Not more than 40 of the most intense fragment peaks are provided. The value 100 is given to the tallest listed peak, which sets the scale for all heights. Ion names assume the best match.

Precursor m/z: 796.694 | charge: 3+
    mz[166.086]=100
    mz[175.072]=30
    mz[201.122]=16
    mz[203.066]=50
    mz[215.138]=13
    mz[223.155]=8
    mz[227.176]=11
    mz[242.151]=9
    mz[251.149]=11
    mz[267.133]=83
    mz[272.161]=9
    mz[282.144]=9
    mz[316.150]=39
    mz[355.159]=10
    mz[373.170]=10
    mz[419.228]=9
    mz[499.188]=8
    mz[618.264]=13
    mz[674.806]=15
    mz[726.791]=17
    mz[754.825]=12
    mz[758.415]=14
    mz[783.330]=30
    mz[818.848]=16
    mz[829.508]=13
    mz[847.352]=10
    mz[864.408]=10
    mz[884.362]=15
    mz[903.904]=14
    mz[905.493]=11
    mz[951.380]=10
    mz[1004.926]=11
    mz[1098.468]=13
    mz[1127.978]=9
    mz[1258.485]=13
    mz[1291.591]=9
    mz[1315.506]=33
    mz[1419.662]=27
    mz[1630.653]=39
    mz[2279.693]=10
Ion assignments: y1+ at 166.09, a2+ at 175.07, b2+ at 203.07, internal LT at 215.14, internal HL-CO at 223.16, internal LAG at 242.15, internal HL at 251.15, y2+ at 267.13, internal GLT at 272.16, b3+ at 316.15, b4-H2O+ at 355.16, b4+ at 373.17, y4-H2O+ at 419.23, y7+ at 758.42, y17++ at 864.41, b18++ at 884.36, y8+ at 905.49, b11-H2O+ at 951.38, b21++ at 1004.93, b17+ at 1630.65
Candidates, best first:
- SDLGC(+57.02)GAGGGHDNADVFHLAGLTF (confidence 90%)
Modified residues: carbamidomethylation on C5
Matched intensity: 62%
Bond coverage: 10 of 23
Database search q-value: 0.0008
Observed mass: 2387.060 Da

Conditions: Proteolysis was carried out with trypsin. Instrument for these spectra: Q Exactive Plus.